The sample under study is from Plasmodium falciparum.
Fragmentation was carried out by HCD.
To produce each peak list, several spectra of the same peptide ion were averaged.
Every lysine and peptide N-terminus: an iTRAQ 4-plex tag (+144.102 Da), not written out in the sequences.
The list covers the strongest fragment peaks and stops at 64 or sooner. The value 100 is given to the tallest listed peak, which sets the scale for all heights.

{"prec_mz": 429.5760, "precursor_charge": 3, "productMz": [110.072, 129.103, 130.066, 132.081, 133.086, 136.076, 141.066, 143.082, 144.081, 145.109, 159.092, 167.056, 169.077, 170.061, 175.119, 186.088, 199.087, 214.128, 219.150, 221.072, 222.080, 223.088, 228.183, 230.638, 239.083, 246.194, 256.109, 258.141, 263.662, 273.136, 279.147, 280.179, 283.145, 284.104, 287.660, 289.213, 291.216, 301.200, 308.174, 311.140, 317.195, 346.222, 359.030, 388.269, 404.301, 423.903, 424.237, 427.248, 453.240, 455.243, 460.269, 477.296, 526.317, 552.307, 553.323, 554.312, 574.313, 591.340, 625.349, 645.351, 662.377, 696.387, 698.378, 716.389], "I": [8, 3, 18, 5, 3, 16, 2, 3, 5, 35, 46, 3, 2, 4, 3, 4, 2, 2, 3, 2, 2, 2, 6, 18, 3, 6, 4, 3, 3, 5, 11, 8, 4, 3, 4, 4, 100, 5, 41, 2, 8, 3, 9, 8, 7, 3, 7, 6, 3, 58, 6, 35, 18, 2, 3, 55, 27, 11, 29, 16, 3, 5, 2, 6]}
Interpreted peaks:
291.216  y1 +K
477.296  y2 +W
591.340  y3 +N
662.377  y4 +A
308.174  b1 +Y
455.243  b2 +F
554.312  b3 +V
625.349  b4 +A
696.387  b5 +A
460.269  y2-NH3
230.638  y2-NH3 2+
574.313  y3-NH3
287.660  y3-NH3 2+
645.351  y4-NH3
716.389  y5-NH3
280.179  a1
427.248  a2
526.317  a3
423.903  p-NH3 3+
143.082  int. AA
186.088  int. AN
136.076  immonium Y
159.092  immonium W
145.109  intact tag
Suggested sequence: YFVAANWK
Confidence: firm
Alternative assignments: none found
Modified residues: only the fixed ones | Formula: C58[13C]6H91N13[15N]2O13 | Matched intensity: 76% | Cleavages seen: 7 of 7 | From protein: Triosephosphate isomerase (TPI, Q7KQM0) | Residues: 5-12 | Species: Plasmodium falciparum